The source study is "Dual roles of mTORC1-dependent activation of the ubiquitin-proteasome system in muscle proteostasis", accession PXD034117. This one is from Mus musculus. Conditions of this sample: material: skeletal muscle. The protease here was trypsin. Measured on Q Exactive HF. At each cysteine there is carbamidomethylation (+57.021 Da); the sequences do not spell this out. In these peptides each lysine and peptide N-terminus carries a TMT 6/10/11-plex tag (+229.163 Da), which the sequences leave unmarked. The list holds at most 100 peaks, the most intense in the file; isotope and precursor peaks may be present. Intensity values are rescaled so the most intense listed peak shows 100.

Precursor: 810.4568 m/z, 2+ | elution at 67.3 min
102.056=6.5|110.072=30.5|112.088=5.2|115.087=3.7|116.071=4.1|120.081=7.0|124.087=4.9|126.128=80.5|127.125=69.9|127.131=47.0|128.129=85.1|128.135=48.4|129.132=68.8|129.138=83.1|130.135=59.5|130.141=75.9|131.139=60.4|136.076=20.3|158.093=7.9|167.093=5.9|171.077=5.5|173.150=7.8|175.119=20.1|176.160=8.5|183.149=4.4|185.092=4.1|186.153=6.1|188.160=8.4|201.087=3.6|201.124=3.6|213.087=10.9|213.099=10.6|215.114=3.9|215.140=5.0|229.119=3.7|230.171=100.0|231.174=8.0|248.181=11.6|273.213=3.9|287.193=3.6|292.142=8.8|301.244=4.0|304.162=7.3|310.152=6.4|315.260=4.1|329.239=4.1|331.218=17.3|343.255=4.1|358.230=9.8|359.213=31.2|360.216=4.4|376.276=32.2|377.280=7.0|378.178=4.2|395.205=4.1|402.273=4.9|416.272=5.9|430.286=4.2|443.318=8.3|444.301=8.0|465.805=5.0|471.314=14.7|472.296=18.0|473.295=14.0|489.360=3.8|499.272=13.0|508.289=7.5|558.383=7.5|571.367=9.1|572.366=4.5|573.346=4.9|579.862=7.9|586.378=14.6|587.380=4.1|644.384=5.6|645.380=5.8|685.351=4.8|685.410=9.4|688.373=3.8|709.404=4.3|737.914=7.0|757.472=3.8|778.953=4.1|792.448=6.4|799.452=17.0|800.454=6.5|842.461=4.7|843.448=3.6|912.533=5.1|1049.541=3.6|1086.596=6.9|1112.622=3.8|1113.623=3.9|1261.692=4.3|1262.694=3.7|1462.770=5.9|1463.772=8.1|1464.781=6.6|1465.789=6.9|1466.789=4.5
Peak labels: 175.119 y1 +R, 395.205 y3 +YG, 508.289 y4 +I, 1049.541 y9, 1261.692 y11 +LV, 359.213 b1 +E, 472.296 b2 +L, 571.367 b3 +V, 685.410 b4 +N, 799.452 b5 +N, 912.533 b6 +L, 1112.622 b8 +AE, 158.093 y1-NH3, 215.114 y2-NH3, 378.178 y3-NH3, 331.218 a1, 444.301 a2, 102.056 imm E, 112.088 imm R-NH3, 136.076 imm Y, 230.171 cleaved tag, 126.128 reporter ion, 127.125 reporter ion, 127.131 reporter ion, 128.129 reporter ion, 128.135 reporter ion, 129.132 reporter ion, 129.138 reporter ion, 130.135 reporter ion, 130.141 reporter ion, 131.139 reporter ion, 231.174 cleaved tag isotope, 360.216 b1 isotope, 572.366 b3 isotope, 800.454 b5 isotope, 1113.623 b8 isotope, 1262.694 y11 isotope
Best candidate: ELVNNLAEIYGR
Estimated probability: 0.99
Elemental formula: C69[13C]4H119N18[15N]O22; Explained intensity: 69%; Cleavages seen: 9 of 11; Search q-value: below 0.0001; Organism: Mus musculus; Residues whose order the peaks leave open: A7-E8, Y10-G11